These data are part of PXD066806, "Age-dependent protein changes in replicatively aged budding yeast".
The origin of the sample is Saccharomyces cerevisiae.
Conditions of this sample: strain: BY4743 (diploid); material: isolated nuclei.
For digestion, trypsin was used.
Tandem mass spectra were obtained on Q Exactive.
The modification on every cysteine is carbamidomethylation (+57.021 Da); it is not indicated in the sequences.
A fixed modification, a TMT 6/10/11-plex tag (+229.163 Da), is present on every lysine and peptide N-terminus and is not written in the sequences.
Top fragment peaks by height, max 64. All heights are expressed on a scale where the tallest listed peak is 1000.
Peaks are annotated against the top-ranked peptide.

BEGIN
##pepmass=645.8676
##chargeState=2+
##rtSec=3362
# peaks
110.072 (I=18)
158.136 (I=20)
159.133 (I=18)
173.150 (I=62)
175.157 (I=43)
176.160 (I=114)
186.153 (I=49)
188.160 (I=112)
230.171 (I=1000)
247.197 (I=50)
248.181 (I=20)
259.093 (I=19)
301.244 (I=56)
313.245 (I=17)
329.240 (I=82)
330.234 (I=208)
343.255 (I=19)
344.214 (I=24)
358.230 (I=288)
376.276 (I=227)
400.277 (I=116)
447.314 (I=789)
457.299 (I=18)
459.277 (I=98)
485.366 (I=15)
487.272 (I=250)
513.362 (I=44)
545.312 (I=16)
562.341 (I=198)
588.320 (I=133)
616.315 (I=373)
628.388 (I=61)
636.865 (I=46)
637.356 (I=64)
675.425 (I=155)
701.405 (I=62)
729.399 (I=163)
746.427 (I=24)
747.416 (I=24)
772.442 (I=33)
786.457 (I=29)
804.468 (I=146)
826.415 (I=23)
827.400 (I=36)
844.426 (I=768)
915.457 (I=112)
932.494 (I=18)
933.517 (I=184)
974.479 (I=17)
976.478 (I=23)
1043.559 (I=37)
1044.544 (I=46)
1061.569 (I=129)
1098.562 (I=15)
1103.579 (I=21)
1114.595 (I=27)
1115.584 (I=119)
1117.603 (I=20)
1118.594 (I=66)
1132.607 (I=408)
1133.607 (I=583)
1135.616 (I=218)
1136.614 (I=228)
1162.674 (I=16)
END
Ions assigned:
376.276,y1 +K
447.314,y2 +A
562.341,y3 +D
675.425,y4 +L
804.468,y5 +E
933.517,y6 +E
358.230,b1 +Q
487.272,b2 +E
616.315,b3 +E
729.399,b4 +L
844.426,b5 +D
915.457,b6 +A
545.312,y3-NH3
786.457,y5-H2O
826.415,b5-H2O
827.400,b5-NH3
330.234,a1
459.277,a2
588.320,a3
701.405,a4
636.865,p-H2O++
637.356,p-NH3++
259.093,int(EE)
230.171,tag ion
Rank 1: QEELDAK
Match probability: 0.99
PTMs: only the fixed ones
Elemental formula: C50[13C]8H97N11[15N]2O19
Monoisotopic mass: 1289.7233 Da
Explained intensity: 64%
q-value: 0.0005
Species: Saccharomyces cerevisiae
Order not fixed by the main ion series: none